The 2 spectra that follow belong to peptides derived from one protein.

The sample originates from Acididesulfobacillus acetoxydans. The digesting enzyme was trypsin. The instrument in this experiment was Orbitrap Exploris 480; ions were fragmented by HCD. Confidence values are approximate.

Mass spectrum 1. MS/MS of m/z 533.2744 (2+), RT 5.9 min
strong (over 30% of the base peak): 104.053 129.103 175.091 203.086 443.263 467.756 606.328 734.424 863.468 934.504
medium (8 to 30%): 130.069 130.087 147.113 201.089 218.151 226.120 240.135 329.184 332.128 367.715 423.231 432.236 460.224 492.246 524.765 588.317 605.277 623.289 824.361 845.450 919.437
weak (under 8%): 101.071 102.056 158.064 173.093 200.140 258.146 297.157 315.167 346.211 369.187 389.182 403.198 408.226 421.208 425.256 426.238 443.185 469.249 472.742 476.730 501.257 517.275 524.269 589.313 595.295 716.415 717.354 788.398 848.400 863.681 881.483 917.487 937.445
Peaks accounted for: 147.11 y_1, 218.15 y_2, 346.21 y_3, 443.26 y_4, 606.33 y_5, 734.42 y_6, 367.72 y_6²⁺, 863.47 y_7, 432.24 y_7²⁺, 934.50 y_8, 467.76 y_8²⁺, 203.09 b_2, 332.13 b_3, 460.22 b_4, 623.29 b_5, 848.40 b_7, 919.44 b_8, 129.10 y_1-H2O, 130.09 y_1-NH3, 200.14 y_2-H2O, 329.18 y_3-NH3, 425.26 y_4-H2O, 426.24 y_4-NH3, 845.45 y_7-H2O, 423.23 y_7-H2O²⁺, 605.28 b_5-H2O, 175.09 a_2, 595.30 a_5, 524.27 p-H2O²⁺, 524.77 p-NH3²⁺, 173.09 internal-AE-CO, 201.09 internal-AE, 226.12 internal-PQ, 240.14 internal-EK-H2O, 258.15 internal-EK, 297.16 internal-PQA, 389.18 internal-YPQ, 403.20 internal-EKY-H2O, 421.21 internal-EKY, 492.25 internal-AEKY, 517.28 internal-KYPQ, 101.07 imm(Q), 102.06 imm(E), 104.05 imm(M)
Peptide call: MAEKYPQAK, firm

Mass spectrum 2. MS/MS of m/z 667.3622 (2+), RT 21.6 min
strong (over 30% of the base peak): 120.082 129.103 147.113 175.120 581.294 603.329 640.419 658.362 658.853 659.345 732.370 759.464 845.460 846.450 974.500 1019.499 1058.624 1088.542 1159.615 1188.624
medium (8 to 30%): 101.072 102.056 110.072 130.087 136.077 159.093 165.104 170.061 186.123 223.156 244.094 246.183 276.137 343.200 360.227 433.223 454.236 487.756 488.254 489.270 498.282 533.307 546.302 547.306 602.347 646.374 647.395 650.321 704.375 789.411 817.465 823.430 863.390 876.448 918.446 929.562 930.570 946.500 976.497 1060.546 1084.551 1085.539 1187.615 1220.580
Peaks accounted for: 147.11 y_1, 246.18 y_2, 360.23 y_3, 489.27 y_4, 433.22 b_3, 603.33 b_5, 732.37 b_6, 845.46 b_7, 974.50 b_8, 487.76 b_8²⁺, 1088.54 b_9, 1187.62 b_10, 129.10 y_1-H2O, 130.09 y_1-NH3, 343.20 y_3-NH3, 1159.62 y_10-H2O, 704.38 a_6, 817.47 a_7, 946.50 a_8, 1060.55 a_9, 658.36 p-H2O²⁺, 658.85 p-NH3²⁺, 244.09 internal-EN, 102.06 imm(E), 120.08 imm(F), 488.25 b_8²⁺ 13C, 1188.62 b_10 13C
Peptide call: RFEGLEIENVK, firm

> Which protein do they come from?
Thioredoxin reductase (DEACI_2033, A0A8S0Y3M4).

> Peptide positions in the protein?
MAEKYPQAK (44-52), RFEGLEIENVK (328-338).

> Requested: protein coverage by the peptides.
20 out of 427 residues (5%).